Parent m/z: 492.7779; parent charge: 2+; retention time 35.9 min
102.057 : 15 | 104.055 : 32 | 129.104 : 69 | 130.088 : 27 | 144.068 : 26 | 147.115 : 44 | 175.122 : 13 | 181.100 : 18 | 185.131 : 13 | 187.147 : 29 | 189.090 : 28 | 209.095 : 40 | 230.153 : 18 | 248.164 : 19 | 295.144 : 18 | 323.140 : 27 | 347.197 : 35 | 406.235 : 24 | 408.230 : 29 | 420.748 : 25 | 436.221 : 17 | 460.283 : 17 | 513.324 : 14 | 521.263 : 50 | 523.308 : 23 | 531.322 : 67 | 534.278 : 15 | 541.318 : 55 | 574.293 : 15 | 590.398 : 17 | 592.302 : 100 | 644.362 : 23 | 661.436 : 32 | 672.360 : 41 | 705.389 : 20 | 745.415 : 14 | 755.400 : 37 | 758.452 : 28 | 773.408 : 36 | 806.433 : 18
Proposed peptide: EPGGIAIAEK
Confidence in the match: 99%
Alternatives: -
Mods: none; Molecular formula: C43H73N11O15; Error: +12.7 ppm; Explained intensity: 33%; Protein: Thymidylate kinase (tmk, A0A1D2KF56); Neutral mass: 983.541 Da; Order taken from the database: E1-P2, G3-I5, A8-E9
Peak assignments: y1-H2O (129.104), y5 (531.322), y1 (147.115), b2-H2O (209.095), y3 (347.197), y8 (758.452), b4-H2O (323.140), y1-NH3 (130.088), y4 (460.283), b5-H2O (436.221), a1 (102.057)

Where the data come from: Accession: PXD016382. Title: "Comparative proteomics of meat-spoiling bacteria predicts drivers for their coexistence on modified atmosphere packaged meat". Experimental condition: material: bacterial cells; medium: meat simulation medium; time: exponential growth phase. Proteins were cut into peptides with trypsin. Mass spectrometer Q Exactive HF-X, fragmentation HCD.